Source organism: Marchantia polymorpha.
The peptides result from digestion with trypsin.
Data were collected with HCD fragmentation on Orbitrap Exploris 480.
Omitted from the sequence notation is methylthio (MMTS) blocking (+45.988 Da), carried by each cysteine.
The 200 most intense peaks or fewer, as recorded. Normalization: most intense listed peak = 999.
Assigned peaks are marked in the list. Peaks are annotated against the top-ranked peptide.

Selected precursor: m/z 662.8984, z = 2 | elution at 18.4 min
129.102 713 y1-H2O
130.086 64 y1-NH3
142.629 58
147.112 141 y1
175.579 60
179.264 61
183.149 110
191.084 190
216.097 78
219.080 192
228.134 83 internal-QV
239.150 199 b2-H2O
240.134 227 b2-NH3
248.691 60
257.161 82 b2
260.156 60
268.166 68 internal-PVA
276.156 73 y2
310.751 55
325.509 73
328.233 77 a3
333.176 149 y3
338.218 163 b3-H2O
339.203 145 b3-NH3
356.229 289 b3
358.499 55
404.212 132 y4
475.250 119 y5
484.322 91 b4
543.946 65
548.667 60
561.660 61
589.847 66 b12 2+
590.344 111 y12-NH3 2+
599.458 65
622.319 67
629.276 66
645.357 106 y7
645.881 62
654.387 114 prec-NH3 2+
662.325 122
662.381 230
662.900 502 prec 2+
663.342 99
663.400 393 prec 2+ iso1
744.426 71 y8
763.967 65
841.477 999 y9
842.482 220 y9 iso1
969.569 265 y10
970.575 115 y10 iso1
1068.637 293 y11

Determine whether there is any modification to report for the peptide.
No, none to report.

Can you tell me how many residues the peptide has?
The peptide is 13 residues long.

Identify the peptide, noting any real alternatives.
KQVKPVAVAAGEK [secure, 99%]

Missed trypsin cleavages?
The count is 1, after K1.

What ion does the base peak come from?
It is y9 at m/z 841.477: the last 9 residues (PVAVAAGEK), charge 1+.

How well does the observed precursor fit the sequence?
Calculated m/z: 662.9010; error: -3.9 ppm.